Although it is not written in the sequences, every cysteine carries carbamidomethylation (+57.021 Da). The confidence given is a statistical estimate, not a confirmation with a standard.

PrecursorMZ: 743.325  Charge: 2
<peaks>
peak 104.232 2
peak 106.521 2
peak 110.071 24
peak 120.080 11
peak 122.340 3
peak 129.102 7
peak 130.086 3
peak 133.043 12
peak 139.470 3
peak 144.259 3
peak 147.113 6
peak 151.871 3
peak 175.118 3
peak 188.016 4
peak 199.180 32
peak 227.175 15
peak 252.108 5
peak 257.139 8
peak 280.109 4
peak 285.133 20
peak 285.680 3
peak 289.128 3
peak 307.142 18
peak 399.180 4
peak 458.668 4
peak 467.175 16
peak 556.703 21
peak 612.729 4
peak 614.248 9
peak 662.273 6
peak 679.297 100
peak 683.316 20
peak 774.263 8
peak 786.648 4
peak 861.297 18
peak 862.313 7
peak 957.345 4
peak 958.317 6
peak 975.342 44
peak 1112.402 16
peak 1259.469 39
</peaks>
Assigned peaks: 975.342 [y7] | 1259.469 [y9] | 199.180 [a2] | 110.071 [imm(H)] | 556.703 [y8++] | 285.133 [internal FH] | 861.297 [y6] | 307.142 [y2] | 467.175 [y3] | 1112.402 [y8] | 227.175 [b2] | 133.043 [imm(C(cam))] | 120.080 [imm(F)] | 614.248 [y4] | 257.139 [internal FH-CO] | 774.263 [y5] | 129.102 [y1-H2O] | 147.113 [y1] | 958.317 [y7-NH3] | 252.108 [internal HN] | 957.345 [y7-H2O] | 130.086 [y1-NH3]
Putative peptide: LIFHNSCFCCK (confidence 0.99)
Chemical formula: C64H96N18O17S3 | Calculated mass: 1484.6363 Da | Backbone bonds with an ion: 9 of 10 | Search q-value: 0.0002 | Observed mass: 1484.635 Da

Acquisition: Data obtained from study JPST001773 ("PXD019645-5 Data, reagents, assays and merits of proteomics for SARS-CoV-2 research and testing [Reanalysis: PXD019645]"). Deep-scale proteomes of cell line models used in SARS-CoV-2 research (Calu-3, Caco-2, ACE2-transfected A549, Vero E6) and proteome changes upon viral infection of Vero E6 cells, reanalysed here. Proteins were proteolysed with trypsin. Mass spectrometer: Orbitrap Fusion Lumos.